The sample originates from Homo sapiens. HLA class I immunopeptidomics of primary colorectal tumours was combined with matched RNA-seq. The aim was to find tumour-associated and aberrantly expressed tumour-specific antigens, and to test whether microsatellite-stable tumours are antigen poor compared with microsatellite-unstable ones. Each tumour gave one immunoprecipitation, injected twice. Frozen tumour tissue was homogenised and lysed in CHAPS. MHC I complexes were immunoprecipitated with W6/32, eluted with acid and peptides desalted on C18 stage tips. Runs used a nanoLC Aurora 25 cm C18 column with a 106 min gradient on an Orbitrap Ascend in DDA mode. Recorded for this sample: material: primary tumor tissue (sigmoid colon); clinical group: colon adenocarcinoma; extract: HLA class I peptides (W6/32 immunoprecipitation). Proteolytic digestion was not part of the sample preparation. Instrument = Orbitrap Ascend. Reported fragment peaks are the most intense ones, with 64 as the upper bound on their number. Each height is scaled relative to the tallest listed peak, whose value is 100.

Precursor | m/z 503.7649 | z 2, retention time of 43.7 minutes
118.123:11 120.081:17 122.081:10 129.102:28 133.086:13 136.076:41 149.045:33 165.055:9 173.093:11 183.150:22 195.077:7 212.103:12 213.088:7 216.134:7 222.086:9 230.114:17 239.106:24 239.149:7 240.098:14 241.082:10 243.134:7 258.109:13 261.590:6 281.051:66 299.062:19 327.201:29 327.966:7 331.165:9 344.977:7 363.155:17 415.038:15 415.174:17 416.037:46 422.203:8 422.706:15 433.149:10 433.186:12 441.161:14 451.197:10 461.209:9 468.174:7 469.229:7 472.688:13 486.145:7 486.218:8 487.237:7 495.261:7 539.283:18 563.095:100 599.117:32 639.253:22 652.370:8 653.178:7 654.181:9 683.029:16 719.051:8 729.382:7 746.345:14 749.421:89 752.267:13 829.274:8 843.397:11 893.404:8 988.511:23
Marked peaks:
  120.081 immonium F
  230.114 a2
  240.098 b2-H2O
  241.082 b2-NH3
  258.109 b2
  539.283 b5
  652.370 y6
  749.421 y7
Putative peptide: QEPIASKSF
How sure: probable
Calculated monoisotopic mass: 1005.5131 Da
Precursor mass error: +2.1 ppm
Intensity explained: 17%
Cleavages seen: 3 of 8